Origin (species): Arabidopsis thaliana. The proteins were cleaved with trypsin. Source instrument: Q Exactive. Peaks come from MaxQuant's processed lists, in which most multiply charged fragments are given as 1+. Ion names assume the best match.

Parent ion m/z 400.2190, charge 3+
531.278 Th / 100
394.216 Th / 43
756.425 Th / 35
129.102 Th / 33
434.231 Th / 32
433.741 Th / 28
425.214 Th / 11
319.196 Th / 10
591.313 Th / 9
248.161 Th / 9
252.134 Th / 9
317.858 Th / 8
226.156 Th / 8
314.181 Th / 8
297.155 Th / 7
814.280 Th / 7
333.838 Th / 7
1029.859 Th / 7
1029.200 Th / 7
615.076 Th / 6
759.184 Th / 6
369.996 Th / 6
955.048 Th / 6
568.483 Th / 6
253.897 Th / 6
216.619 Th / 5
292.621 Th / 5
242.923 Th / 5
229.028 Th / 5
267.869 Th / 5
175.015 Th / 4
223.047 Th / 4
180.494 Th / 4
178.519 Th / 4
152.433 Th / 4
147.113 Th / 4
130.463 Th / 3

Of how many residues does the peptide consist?
The peptide is 11 residues long.

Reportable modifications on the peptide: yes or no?
None.

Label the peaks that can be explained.
y1-18 = 129.102, y1 = 147.113, int. PK = 226.156, y2 = 248.161, b3-18 = 297.155, y3 = 319.196, precursor-18^3 = 394.216, b4-18 = 425.214, y8-18^2 = 433.741, y5 = 531.278, y7 = 756.425

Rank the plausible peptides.
QSVQPKPDATK (99%)

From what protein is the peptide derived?
Zinc finger CCCH domain-containing protein 21 (At2g20280, Q9SK74), residues 43 to 53 (not unique: other genes encoding it, 2).